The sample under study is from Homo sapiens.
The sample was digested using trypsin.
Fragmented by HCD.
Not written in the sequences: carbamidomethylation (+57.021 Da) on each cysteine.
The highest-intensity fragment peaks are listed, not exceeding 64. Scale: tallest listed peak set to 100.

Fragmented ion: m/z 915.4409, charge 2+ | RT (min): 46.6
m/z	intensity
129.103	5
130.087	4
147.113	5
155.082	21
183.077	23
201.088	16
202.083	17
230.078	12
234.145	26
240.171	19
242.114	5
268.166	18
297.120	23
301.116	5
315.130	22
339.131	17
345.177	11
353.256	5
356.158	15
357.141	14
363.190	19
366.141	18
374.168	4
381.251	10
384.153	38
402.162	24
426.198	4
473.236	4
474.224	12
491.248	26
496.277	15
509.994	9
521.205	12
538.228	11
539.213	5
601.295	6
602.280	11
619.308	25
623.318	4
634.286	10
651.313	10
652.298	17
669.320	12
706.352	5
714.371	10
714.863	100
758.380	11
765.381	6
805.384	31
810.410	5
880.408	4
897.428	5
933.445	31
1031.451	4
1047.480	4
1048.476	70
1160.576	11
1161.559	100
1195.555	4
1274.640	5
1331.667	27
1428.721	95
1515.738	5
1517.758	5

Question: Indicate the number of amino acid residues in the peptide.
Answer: The peptide is 16 residues long.

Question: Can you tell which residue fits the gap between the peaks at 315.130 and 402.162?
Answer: Difference 87.032, in line with serine (S) (residue mass 87.032).

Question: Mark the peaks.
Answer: 147.113 (y1 +K), 234.145 (y2 +S), 363.190 (y3 +E), 491.248 (y4 +Q), 619.308 (y5 +Q), 805.384 (y6 +W), 933.445 (y7 +Q), 1048.476 (y8 +N(deam)), 1161.559 (y9 +I), 1274.640 (y10 +I), 1331.667 (y11 +G), 1428.721 (y12 +P), 714.863 (y12(2+)), 1515.738 (y13 +S), 758.380 (y13(2+)), 201.088 (b2 +EA), 315.130 (b3 +N), 402.162 (b4 +S), 669.320 (b7 +PGI), 897.428 (b9 +IN(deam)), 129.103 (y1-H2O), 130.087 (y1-NH3), 345.177 (y3-H2O), 473.236 (y4-H2O), 474.224 (y4-NH3), 601.295 (y5-H2O), 602.280 (y5-NH3), 1031.451 (y8-NH3), 706.352 (y12-NH3(2+)), 183.077 (b2-H2O), 297.120 (b3-H2O), 384.153 (b4-H2O), 538.228 (b6-H2O), 539.213 (b6-NH3), 651.313 (b7-H2O), 652.298 (b7-NH3), 765.381 (b8-NH3), 880.408 (b9-NH3), 374.168 (a4), 155.082 (PG internal), 202.083 (NS internal), 242.114 (SPG internal), 268.166 (PGI internal), 356.158 (NSPG internal), 381.251 (PGII internal), 496.277 (PGIIN(deam) internal)

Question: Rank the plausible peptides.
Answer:
#1 EANSPGIIN(deam)QWQQESK	0.99

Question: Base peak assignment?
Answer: Ion: y12(2+). m/z: 714.863. Corresponds to the last 12 residues (PGIINQWQQESK), charge 2+.

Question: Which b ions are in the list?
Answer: b2, b3, b4, b7 and b9.